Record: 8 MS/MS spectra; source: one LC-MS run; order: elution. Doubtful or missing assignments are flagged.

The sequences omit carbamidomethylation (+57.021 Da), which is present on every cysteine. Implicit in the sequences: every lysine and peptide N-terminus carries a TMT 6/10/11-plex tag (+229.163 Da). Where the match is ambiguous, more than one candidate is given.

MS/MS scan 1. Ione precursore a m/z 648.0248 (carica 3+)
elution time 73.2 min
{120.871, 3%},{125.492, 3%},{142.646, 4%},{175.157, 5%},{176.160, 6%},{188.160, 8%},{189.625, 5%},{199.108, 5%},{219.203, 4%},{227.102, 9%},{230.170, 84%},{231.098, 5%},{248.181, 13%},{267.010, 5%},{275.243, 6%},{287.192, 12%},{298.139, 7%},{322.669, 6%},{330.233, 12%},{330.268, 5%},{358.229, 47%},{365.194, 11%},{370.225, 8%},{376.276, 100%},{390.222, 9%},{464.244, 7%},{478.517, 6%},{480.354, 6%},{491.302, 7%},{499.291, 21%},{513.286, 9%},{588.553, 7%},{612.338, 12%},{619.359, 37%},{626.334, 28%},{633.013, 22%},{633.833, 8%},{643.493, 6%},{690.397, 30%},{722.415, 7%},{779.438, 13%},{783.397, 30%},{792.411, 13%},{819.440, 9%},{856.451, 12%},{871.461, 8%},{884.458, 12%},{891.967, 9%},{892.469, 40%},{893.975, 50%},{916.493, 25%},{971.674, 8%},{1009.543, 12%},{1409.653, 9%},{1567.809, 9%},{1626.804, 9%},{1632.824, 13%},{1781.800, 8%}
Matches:
#1 GAPQRGQTPEAGADK with an M+1 precursor, 0.99
PTMs: only the fixed ones; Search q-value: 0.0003; Taxon: Homo sapiens; Neutral mass: 1941.053 Da (M+1 peak)
Interpreted peaks:
{120.871, 3%} (?),{125.492, 3%} (?),{142.646, 4%} (?),{175.157, 5%} (?),{176.160, 6%} (?),{188.160, 8%} (?),{189.625, 5%} (?),{199.108, 5%} (internal TP),{219.203, 4%} (?),{227.102, 9%} (internal PE),{230.170, 84%} (tag ion),{231.098, 5%} (?),{248.181, 13%} (?),{267.010, 5%} (?),{275.243, 6%} (?),{287.192, 12%} (b1),{298.139, 7%} (internal PEA),{322.669, 6%} (?),{330.233, 12%} (a2),{330.268, 5%} (?),{358.229, 47%} (b2),{365.194, 11%} (?),{370.225, 8%} (b5^2),{376.276, 100%} (y1),{390.222, 9%} (b6-17^2),{464.244, 7%} (?),{478.517, 6%} (?),{480.354, 6%} (?),{491.302, 7%} (y2),{499.291, 21%} (?),{513.286, 9%} (b8^2),{588.553, 7%} (?),{612.338, 12%} (?),{619.359, 37%} (y4),{626.334, 28%} (b10^2),{633.013, 22%} (?),{633.833, 8%} (?),{643.493, 6%} (?),{690.397, 30%} (y5),{722.415, 7%} (b5-17),{779.438, 13%} (b6-17),{783.397, 30%} (b14^2),{792.411, 13%} (y13^2),{819.440, 9%} (y6),{856.451, 12%} (?),{871.461, 8%} (?),{884.458, 12%} (?),{891.967, 9%} (?),{892.469, 40%} (?),{893.975, 50%} (?),{916.493, 25%} (y7),{971.674, 8%} (?),{1009.543, 12%} (?),{1409.653, 9%} (?),{1567.809, 9%} (?),{1626.804, 9%} (?),{1632.824, 13%} (?),{1781.800, 8%} (?)

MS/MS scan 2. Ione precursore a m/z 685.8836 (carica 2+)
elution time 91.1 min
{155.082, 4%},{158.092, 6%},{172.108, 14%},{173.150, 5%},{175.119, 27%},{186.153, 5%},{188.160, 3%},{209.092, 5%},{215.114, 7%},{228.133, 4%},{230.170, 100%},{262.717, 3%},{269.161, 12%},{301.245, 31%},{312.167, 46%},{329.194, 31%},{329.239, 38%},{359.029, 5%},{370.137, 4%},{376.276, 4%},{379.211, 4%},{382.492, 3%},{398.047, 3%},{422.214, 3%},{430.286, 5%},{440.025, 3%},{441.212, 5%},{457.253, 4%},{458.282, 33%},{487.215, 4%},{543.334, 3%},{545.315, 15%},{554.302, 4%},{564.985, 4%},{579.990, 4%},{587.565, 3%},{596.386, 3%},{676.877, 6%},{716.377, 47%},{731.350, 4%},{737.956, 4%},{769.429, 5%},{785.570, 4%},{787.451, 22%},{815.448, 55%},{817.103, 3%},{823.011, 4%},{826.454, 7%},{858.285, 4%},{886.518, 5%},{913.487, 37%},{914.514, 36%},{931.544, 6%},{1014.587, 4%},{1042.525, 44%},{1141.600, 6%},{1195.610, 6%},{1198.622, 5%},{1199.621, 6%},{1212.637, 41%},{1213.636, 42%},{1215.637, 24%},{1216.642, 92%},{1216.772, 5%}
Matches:
#1 VESGGGVVQPGR, 0.99
PTMs: only the fixed ones; Precursor error: +0.7 ppm; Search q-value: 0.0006; Neutral mass: 1369.753 Da; Cleavage: one end was not made by the enzyme
Interpreted peaks:
{155.082, 4%} (internal PG),{158.092, 6%} (y1-17),{172.108, 14%} (?),{173.150, 5%} (?),{175.119, 27%} (y1),{186.153, 5%} (?),{188.160, 3%} (?),{209.092, 5%} (?),{215.114, 7%} (y2-17),{228.133, 4%} (internal VQ),{230.170, 100%} (tag ion),{262.717, 3%} (?),{269.161, 12%} (?),{301.245, 31%} (a1),{312.167, 46%} (y3-17),{329.194, 31%} (y3),{329.239, 38%} (b1),{359.029, 5%} (?),{370.137, 4%} (?),{376.276, 4%} (?),{379.211, 4%} (?),{382.492, 3%} (?),{398.047, 3%} (?),{422.214, 3%} (?),{430.286, 5%} (a2),{440.025, 3%} (?),{441.212, 5%} (?),{457.253, 4%} (y4),{458.282, 33%} (b2),{487.215, 4%} (?),{543.334, 3%} (?),{545.315, 15%} (b3),{554.302, 4%} (?),{564.985, 4%} (?),{579.990, 4%} (?),{587.565, 3%} (?),{596.386, 3%} (?),{676.877, 6%} (prec-18^2),{716.377, 47%} (b6),{731.350, 4%} (?),{737.956, 4%} (?),{769.429, 5%} (y8),{785.570, 4%} (?),{787.451, 22%} (a7),{815.448, 55%} (b7),{817.103, 3%} (?),{823.011, 4%} (?),{826.454, 7%} (y9),{858.285, 4%} (?),{886.518, 5%} (a8),{913.487, 37%} (y10),{914.514, 36%} (b8),{931.544, 6%} (?),{1014.587, 4%} (?),{1042.525, 44%} (y11),{1141.600, 6%} (?),{1195.610, 6%} (?),{1198.622, 5%} (?),{1199.621, 6%} (?),{1212.637, 41%} (?),{1213.636, 42%} (?),{1215.637, 24%} (?),{1216.642, 92%} (?),{1216.772, 5%} (?)

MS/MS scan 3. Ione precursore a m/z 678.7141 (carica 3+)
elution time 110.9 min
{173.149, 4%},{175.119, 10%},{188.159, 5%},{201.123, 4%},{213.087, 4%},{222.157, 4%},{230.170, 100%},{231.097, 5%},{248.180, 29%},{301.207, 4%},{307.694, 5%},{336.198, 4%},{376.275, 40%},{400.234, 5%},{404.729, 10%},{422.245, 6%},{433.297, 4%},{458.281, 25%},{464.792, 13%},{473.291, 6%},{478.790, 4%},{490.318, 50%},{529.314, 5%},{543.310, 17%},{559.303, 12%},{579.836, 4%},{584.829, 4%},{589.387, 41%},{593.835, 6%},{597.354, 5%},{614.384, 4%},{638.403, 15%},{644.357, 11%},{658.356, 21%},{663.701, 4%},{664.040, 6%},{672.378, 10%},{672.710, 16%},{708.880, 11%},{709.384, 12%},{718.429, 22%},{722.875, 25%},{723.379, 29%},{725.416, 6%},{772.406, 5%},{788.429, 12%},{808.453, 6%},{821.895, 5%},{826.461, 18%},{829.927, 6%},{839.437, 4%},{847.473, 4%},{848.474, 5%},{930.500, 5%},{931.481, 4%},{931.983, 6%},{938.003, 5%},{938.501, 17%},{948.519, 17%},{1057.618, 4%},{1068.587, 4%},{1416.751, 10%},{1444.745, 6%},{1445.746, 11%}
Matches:
#1 LDRQTIETEEVNK with an M+1 precursor, 0.99
PTMs: only the fixed ones; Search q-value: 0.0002; Taxon: Homo sapiens; Neutral mass: 2033.120 Da (M+1 peak)
Interpreted peaks:
{173.149, 4%} (?),{175.119, 10%} (?),{188.159, 5%} (?),{201.123, 4%} (?),{213.087, 4%} (internal ET-18),{222.157, 4%} (?),{230.170, 100%} (tag ion),{231.097, 5%} (internal ET),{248.180, 29%} (?),{301.207, 4%} (?),{307.694, 5%} (b3^2),{336.198, 4%} (?),{376.275, 40%} (y1),{400.234, 5%} (?),{404.729, 10%} (?),{422.245, 6%} (b5^2),{433.297, 4%} (?),{458.281, 25%} (b2),{464.792, 13%} (?),{473.291, 6%} (y2-17),{478.790, 4%} (b6^2),{490.318, 50%} (y2),{529.314, 5%} (?),{543.310, 17%} (b7^2),{559.303, 12%} (?),{579.836, 4%} (?),{584.829, 4%} (b8-18^2),{589.387, 41%} (y3),{593.835, 6%} (b8^2),{597.354, 5%} (b3-17),{614.384, 4%} (b3),{638.403, 15%} (?),{644.357, 11%} (?),{658.356, 21%} (b9^2),{663.701, 4%} (?),{664.040, 6%} (?),{672.378, 10%} (prec-18^3),{672.710, 16%} (prec-17^3),{708.880, 11%} (?),{709.384, 12%} (?),{718.429, 22%} (y4),{722.875, 25%} (b10^2),{723.379, 29%} (b10^2 13C),{725.416, 6%} (b4-17),{772.406, 5%} (b11^2),{788.429, 12%} (y11^2),{808.453, 6%} (?),{821.895, 5%} (?),{826.461, 18%} (b5-17),{829.927, 6%} (?),{839.437, 4%} (?),{847.473, 4%} (y5),{848.474, 5%} (y5 13C),{930.500, 5%} (y6-18),{931.481, 4%} (?),{931.983, 6%} (?),{938.003, 5%} (?),{938.501, 17%} (?),{948.519, 17%} (y6),{1057.618, 4%} (?),{1068.587, 4%} (b7-17),{1416.751, 10%} (a10),{1444.745, 6%} (b10),{1445.746, 11%} (b10 13C)

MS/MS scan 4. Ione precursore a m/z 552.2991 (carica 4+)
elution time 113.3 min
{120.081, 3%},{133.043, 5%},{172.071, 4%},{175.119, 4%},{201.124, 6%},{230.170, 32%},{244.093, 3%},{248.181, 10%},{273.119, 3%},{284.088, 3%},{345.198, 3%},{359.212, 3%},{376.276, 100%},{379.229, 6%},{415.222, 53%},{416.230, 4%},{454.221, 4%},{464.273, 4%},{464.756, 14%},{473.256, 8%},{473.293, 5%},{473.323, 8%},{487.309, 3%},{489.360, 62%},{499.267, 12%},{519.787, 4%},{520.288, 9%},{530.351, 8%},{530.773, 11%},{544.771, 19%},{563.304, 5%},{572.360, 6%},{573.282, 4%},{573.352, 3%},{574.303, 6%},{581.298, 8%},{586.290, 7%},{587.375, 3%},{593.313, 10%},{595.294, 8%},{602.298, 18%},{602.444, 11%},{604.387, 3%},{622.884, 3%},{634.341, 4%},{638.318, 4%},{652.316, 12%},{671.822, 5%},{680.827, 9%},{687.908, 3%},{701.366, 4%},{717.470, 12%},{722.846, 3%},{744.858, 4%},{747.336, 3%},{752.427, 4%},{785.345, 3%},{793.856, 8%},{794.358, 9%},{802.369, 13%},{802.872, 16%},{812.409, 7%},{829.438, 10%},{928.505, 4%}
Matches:
#1 DRVNDVCTNGQDLIK with an M+1 precursor, 0.99
PTMs: only the fixed ones; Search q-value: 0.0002; Taxon: Homo sapiens; Neutral mass: 2205.167 Da (M+1 peak)
Interpreted peaks:
{120.081, 3%} (?),{133.043, 5%} (imm. C(cam)),{172.071, 4%} (internal NG),{175.119, 4%} (?),{201.124, 6%} (?),{230.170, 32%} (tag ion),{244.093, 3%} (internal QD),{248.181, 10%} (?),{273.119, 3%} (internal TNG),{284.088, 3%} (?),{345.198, 3%} (b1),{359.212, 3%} (?),{376.276, 100%} (y1),{379.229, 6%} (?),{415.222, 53%} (b5^2),{416.230, 4%} (?),{454.221, 4%} (?),{464.273, 4%} (?),{464.756, 14%} (b6^2),{473.256, 8%} (?),{473.293, 5%} (?),{473.323, 8%} (?),{487.309, 3%} (?),{489.360, 62%} (y2),{499.267, 12%} (?),{519.787, 4%} (?),{520.288, 9%} (?),{530.351, 8%} (?),{530.773, 11%} (?),{544.771, 19%} (b7^2),{563.304, 5%} (?),{572.360, 6%} (?),{573.282, 4%} (?),{573.352, 3%} (?),{574.303, 6%} (?),{581.298, 8%} (?),{586.290, 7%} (b8-18^2),{587.375, 3%} (?),{593.313, 10%} (?),{595.294, 8%} (b8^2),{602.298, 18%} (?),{602.444, 11%} (y3),{604.387, 3%} (?),{622.884, 3%} (?),{634.341, 4%} (?),{638.318, 4%} (?),{652.316, 12%} (b9^2),{671.822, 5%} (b10-18^2),{680.827, 9%} (b10^2),{687.908, 3%} (?),{701.366, 4%} (?),{717.470, 12%} (y4),{722.846, 3%} (?),{744.858, 4%} (b11^2),{747.336, 3%} (?),{752.427, 4%} (?),{785.345, 3%} (?),{793.856, 8%} (b12-17^2),{794.358, 9%} (b12-17^2 13C),{802.369, 13%} (b12^2),{802.872, 16%} (b12^2 13C),{812.409, 7%} (b5-17),{829.438, 10%} (b5),{928.505, 4%} (b6)

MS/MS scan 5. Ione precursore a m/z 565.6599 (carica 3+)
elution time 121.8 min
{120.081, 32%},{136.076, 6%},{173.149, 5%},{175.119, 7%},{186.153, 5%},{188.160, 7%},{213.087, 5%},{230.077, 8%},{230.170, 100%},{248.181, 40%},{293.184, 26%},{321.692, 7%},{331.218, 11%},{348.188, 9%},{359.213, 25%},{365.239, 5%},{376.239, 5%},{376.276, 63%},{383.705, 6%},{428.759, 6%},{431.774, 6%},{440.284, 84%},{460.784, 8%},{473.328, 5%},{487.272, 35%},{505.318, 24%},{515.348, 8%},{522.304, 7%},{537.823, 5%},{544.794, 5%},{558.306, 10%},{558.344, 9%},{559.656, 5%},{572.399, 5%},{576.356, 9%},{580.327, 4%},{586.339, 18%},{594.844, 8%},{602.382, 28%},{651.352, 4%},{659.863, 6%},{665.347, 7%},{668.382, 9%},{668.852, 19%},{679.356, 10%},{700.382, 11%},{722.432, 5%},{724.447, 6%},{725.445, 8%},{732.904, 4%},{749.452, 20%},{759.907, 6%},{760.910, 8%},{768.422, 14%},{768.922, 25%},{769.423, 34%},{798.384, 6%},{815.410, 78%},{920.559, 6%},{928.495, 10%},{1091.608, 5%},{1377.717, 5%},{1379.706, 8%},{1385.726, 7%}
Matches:
#1 EQVNDLFSRK with an M+1 precursor, 0.99
PTMs: only the fixed ones; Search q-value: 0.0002; Neutral mass: 1693.958 Da (M+1 peak)
Interpreted peaks:
{120.081, 32%} (imm. F),{136.076, 6%} (?),{173.149, 5%} (?),{175.119, 7%} (?),{186.153, 5%} (?),{188.160, 7%} (?),{213.087, 5%} (?),{230.077, 8%} (internal ND),{230.170, 100%} (tag ion),{248.181, 40%} (?),{293.184, 26%} (?),{321.692, 7%} (?),{331.218, 11%} (a1),{348.188, 9%} (?),{359.213, 25%} (b1),{365.239, 5%} (?),{376.239, 5%} (?),{376.276, 63%} (y1),{383.705, 6%} (?),{428.759, 6%} (?),{431.774, 6%} (y5-17^2),{440.284, 84%} (y5^2),{460.784, 8%} (?),{473.328, 5%} (?),{487.272, 35%} (b2),{505.318, 24%} (?),{515.348, 8%} (y2-17),{522.304, 7%} (?),{537.823, 5%} (?),{544.794, 5%} (?),{558.306, 10%} (?),{558.344, 9%} (a3),{559.656, 5%} (prec-17^3),{572.399, 5%} (?),{576.356, 9%} (?),{580.327, 4%} (?),{586.339, 18%} (b3),{594.844, 8%} (?),{602.382, 28%} (y3-17),{651.352, 4%} (?),{659.863, 6%} (?),{665.347, 7%} (?),{668.382, 9%} (y9^2),{668.852, 19%} (?),{679.356, 10%} (?),{700.382, 11%} (b4),{722.432, 5%} (?),{724.447, 6%} (?),{725.445, 8%} (?),{732.904, 4%} (?),{749.452, 20%} (y4-17),{759.907, 6%} (?),{760.910, 8%} (?),{768.422, 14%} (?),{768.922, 25%} (?),{769.423, 34%} (?),{798.384, 6%} (b5-17),{815.410, 78%} (b5),{920.559, 6%} (?),{928.495, 10%} (b6),{1091.608, 5%} (y7-17),{1377.717, 5%} (?),{1379.706, 8%} (?),{1385.726, 7%} (?)

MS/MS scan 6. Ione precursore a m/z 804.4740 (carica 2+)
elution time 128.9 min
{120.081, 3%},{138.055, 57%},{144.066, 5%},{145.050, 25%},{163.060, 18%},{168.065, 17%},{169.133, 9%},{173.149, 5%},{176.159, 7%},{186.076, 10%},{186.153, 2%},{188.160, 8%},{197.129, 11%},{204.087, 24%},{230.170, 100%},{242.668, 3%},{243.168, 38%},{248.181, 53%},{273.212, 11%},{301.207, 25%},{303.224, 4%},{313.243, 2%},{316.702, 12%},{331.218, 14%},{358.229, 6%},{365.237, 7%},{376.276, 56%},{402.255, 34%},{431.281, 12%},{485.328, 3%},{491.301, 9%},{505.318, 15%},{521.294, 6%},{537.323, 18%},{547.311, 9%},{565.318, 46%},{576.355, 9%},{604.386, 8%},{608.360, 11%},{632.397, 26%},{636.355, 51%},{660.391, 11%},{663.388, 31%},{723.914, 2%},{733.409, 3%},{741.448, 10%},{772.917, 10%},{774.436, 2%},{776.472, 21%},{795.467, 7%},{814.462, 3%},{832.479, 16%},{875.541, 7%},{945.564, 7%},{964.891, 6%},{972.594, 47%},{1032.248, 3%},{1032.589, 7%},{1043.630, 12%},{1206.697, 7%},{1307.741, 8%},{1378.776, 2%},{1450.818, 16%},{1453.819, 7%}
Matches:
#1 ATYAPVISAEK, 0.99
PTMs: only the fixed ones; Precursor error: -0.1 ppm; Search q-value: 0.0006; Neutral mass: 1606.933 Da; Cleavage: one end was not made by the enzyme
Interpreted peaks:
{120.081, 3%} (?),{138.055, 57%} (?),{144.066, 5%} (?),{145.050, 25%} (?),{163.060, 18%} (?),{168.065, 17%} (?),{169.133, 9%} (internal PV-28),{173.149, 5%} (?),{176.159, 7%} (?),{186.076, 10%} (?),{186.153, 2%} (?),{188.160, 8%} (?),{197.129, 11%} (internal PV),{204.087, 24%} (?),{230.170, 100%} (tag ion),{242.668, 3%} (?),{243.168, 38%} (?),{248.181, 53%} (?),{273.212, 11%} (a1),{301.207, 25%} (b1),{303.224, 4%} (?),{313.243, 2%} (?),{316.702, 12%} (?),{331.218, 14%} (?),{358.229, 6%} (?),{365.237, 7%} (?),{376.276, 56%} (y1),{402.255, 34%} (b2),{431.281, 12%} (?),{485.328, 3%} (?),{491.301, 9%} (?),{505.318, 15%} (y2),{521.294, 6%} (?),{537.323, 18%} (a3),{547.311, 9%} (b3-18),{565.318, 46%} (b3),{576.355, 9%} (y3),{604.386, 8%} (?),{608.360, 11%} (a4),{632.397, 26%} (?),{636.355, 51%} (b4),{660.391, 11%} (?),{663.388, 31%} (y4),{723.914, 2%} (?),{733.409, 3%} (b5),{741.448, 10%} (?),{772.917, 10%} (?),{774.436, 2%} (?),{776.472, 21%} (y5),{795.467, 7%} (prec-18^2),{814.462, 3%} (b6-18),{832.479, 16%} (b6),{875.541, 7%} (y6),{945.564, 7%} (b7),{964.891, 6%} (?),{972.594, 47%} (y7),{1032.248, 3%} (?),{1032.589, 7%} (b8),{1043.630, 12%} (y8),{1206.697, 7%} (y9),{1307.741, 8%} (y10),{1378.776, 2%} (?),{1450.818, 16%} (?),{1453.819, 7%} (?)

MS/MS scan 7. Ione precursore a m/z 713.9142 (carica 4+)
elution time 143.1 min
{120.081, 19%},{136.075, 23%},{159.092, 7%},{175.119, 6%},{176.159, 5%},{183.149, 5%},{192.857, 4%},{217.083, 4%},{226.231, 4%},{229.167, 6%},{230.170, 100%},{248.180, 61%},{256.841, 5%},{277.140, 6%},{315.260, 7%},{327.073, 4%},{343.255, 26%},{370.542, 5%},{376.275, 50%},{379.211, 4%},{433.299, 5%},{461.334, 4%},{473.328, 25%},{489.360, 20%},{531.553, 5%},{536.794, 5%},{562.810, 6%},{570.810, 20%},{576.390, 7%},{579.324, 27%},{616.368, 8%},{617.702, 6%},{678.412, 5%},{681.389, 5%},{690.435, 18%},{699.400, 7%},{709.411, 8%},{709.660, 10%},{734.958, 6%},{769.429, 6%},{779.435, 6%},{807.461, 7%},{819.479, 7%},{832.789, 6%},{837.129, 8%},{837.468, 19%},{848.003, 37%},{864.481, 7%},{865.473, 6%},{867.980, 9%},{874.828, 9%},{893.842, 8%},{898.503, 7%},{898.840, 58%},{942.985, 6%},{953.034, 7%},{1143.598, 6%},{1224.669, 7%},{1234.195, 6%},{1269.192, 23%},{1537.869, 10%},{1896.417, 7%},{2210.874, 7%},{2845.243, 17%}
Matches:
#1 LWSTFHRPELVRPALENSLK with an M+1 precursor, 0.99
PTMs: only the fixed ones; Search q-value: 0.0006; Taxon: Homo sapiens; Neutral mass: 2851.628 Da (M+1 peak)
Interpreted peaks:
{120.081, 19%} (imm. F),{136.075, 23%} (?),{159.092, 7%} (imm. W),{175.119, 6%} (?),{176.159, 5%} (?),{183.149, 5%} (?),{192.857, 4%} (?),{217.083, 4%} (?),{226.231, 4%} (?),{229.167, 6%} (?),{230.170, 100%} (tag ion),{248.180, 61%} (?),{256.841, 5%} (?),{277.140, 6%} (?),{315.260, 7%} (a1),{327.073, 4%} (?),{343.255, 26%} (b1),{370.542, 5%} (?),{376.275, 50%} (y1),{379.211, 4%} (?),{433.299, 5%} (?),{461.334, 4%} (?),{473.328, 25%} (?),{489.360, 20%} (y2),{531.553, 5%} (?),{536.794, 5%} (?),{562.810, 6%} (?),{570.810, 20%} (b7-17^2),{576.390, 7%} (y3),{579.324, 27%} (b7^2),{616.368, 8%} (b3),{617.702, 6%} (y14^3),{678.412, 5%} (y10^2),{681.389, 5%} (?),{690.435, 18%} (y4),{699.400, 7%} (b4-18),{709.411, 8%} (prec-17^4),{709.660, 10%} (prec-17^4 13C),{734.958, 6%} (y11^2),{769.429, 6%} (?),{779.435, 6%} (?),{807.461, 7%} (?),{819.479, 7%} (y5),{832.789, 6%} (?),{837.129, 8%} (y19^3),{837.468, 19%} (y19^3 13C),{848.003, 37%} (y13^2),{864.481, 7%} (b5),{865.473, 6%} (?),{867.980, 9%} (b12-17^2),{874.828, 9%} (?),{893.842, 8%} (?),{898.503, 7%} (?),{898.840, 58%} (?),{942.985, 6%} (?),{953.034, 7%} (?),{1143.598, 6%} (?),{1224.669, 7%} (?),{1234.195, 6%} (?),{1269.192, 23%} (?),{1537.869, 10%} (?),{1896.417, 7%} (?),{2210.874, 7%} (?),{2845.243, 17%} (?)

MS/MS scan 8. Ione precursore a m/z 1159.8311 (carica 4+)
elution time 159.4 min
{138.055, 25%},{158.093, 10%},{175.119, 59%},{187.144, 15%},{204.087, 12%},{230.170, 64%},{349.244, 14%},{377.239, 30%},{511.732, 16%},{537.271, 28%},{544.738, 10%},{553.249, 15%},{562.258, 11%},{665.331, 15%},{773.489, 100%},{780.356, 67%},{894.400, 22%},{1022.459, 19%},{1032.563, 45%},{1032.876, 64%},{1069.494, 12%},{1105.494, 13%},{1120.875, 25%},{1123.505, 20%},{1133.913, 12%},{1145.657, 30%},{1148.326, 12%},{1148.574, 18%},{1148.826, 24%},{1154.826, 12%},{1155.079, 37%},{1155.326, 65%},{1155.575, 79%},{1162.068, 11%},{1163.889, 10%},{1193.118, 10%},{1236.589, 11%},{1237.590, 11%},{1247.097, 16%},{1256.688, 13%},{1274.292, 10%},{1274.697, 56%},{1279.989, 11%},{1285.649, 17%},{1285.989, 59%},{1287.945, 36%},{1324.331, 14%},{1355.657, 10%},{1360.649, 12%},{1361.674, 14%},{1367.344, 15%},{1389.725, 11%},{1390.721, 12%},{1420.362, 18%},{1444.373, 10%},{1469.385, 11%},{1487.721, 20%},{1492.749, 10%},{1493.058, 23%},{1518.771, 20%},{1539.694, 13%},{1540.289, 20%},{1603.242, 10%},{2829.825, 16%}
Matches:
#1 FCQDNQTISSEPERTN(+0.98)IQNLNQLREDELGSDISALTLR with an M+1 precursor, 0.50
#2 FCQDNQTISSEPERTNIQNLNQLREDELGSDISALTLR with an M+2 precursor, 0.30
#3 FCQDNQTISSEPERTNIQN(+0.98)LNQLREDELGSDISALTLR with an M+1 precursor, 0.05
Deamidation and a 13C precursor both add about 1 Da.
Taxon: Homo sapiens; Neutral mass: 4635.295 Da (M+1 peak)
Interpreted peaks (best match):
{138.055, 25%} (?),{158.093, 10%} (y1-17),{175.119, 59%} (y1),{187.144, 15%} (?),{204.087, 12%} (?),{230.170, 64%} (tag ion),{349.244, 14%} (a1),{377.239, 30%} (b1),{511.732, 16%} (?),{537.271, 28%} (b2),{544.738, 10%} (?),{553.249, 15%} (?),{562.258, 11%} (?),{665.331, 15%} (b3),{773.489, 100%} (y7),{780.356, 67%} (b4),{894.400, 22%} (b5),{1022.459, 19%} (b6),{1032.563, 45%} (y10),{1032.876, 64%} (y27^3),{1069.494, 12%} (b16^2),{1105.494, 13%} (b7-18),{1120.875, 25%} (?),{1123.505, 20%} (b7),{1133.913, 12%} (y30^3),{1145.657, 30%} (y11),{1148.326, 12%} (?),{1148.574, 18%} (?),{1148.826, 24%} (?),{1154.826, 12%} (?),{1155.079, 37%} (prec-18^4),{1155.326, 65%} (prec-17^4),{1155.575, 79%} (prec-17^4 13C),{1162.068, 11%} (?),{1163.889, 10%} (?),{1193.118, 10%} (y21^2),{1236.589, 11%} (b8),{1237.590, 11%} (b8 13C),{1247.097, 16%} (b19^2),{1256.688, 13%} (y12-18),{1274.292, 10%} (?),{1274.697, 56%} (y12),{1279.989, 11%} (?),{1285.649, 17%} (?),{1285.989, 59%} (y34^3),{1287.945, 36%} (?),{1324.331, 14%} (y35^3),{1355.657, 10%} (?),{1360.649, 12%} (b21^2),{1361.674, 14%} (?),{1367.344, 15%} (?),{1389.725, 11%} (y13),{1390.721, 12%} (y13 13C),{1420.362, 18%} (y37^3),{1444.373, 10%} (?),{1469.385, 11%} (?),{1487.721, 20%} (b37^3),{1492.749, 10%} (?),{1493.058, 23%} (?),{1518.771, 20%} (y14),{1539.694, 13%} (b11),{1540.289, 20%} (y27-17^2),{1603.242, 10%} (?),{2829.825, 16%} (?)

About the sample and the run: Organism of origin: Homo sapiens. Sample conditions: material: lung tissue; clinical group: never-smoker lung adenocarcinoma without EGFR or ALK alteration; extract: tryptic peptides, high-pH reversed-phase fraction, global proteome; fraction: 2. Proteolysis: trypsin. Spectra were recorded on Q Exactive using HCD fragmentation.